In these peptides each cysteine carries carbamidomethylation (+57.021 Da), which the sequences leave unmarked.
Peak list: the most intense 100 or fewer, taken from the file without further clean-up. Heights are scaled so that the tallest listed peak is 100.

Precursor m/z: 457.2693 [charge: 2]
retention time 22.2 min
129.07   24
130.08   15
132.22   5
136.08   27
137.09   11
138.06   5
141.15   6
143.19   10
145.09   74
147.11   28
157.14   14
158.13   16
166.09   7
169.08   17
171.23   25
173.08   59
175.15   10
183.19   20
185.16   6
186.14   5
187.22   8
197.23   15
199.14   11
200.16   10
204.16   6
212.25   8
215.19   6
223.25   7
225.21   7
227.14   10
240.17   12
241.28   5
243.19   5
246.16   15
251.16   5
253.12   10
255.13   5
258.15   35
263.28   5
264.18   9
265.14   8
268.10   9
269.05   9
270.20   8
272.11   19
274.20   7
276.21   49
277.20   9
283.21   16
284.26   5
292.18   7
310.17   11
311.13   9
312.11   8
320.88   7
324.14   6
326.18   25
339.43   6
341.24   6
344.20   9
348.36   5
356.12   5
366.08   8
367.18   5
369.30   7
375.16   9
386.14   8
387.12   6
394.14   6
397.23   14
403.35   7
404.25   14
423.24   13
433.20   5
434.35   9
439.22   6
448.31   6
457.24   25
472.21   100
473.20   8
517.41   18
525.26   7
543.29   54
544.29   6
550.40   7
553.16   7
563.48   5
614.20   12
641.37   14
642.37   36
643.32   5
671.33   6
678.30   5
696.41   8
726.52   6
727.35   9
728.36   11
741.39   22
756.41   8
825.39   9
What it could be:
1. TAVVAPVEK (0.99)
PTMs: none; Precursor error: -4.4 ppm; Backbone bonds with an ion: 7 of 8; Protein's organism: Homo sapiens; Measured neutral mass: 912.524 Da; Cleavage: one end was not made by the enzyme; Order not shown by the fragments: T1-A2
Assigned peaks: y1 (147.11); y2 (276.21); y3 (375.16); y4 (472.21); y5 (543.29); y6 (642.37); y7 (741.39); b2 (173.08); b3 (272.11); y1-H2O (129.07); y2-H2O (258.15); y5-H2O (525.26); a2 (145.09); y4 13C (473.20); y5 13C (544.29); y6 13C (643.32)

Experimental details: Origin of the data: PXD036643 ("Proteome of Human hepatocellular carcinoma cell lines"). The sample was prepared from Homo sapiens. Sample details: run type: fraction series; strain: HCCLM3; material: cultured cells; health: hepatocellular carcinoma; medium: DMEM with 10% fetal bovine serum; extract: whole-cell lysate tryptic peptides, high-pH reversed-phase fractionated; fraction: 1. Digested with trypsin. Fragmentation by HCD; spectra measured on Q Exactive HF. Expect fragment mass errors of up to 0.5 m/z.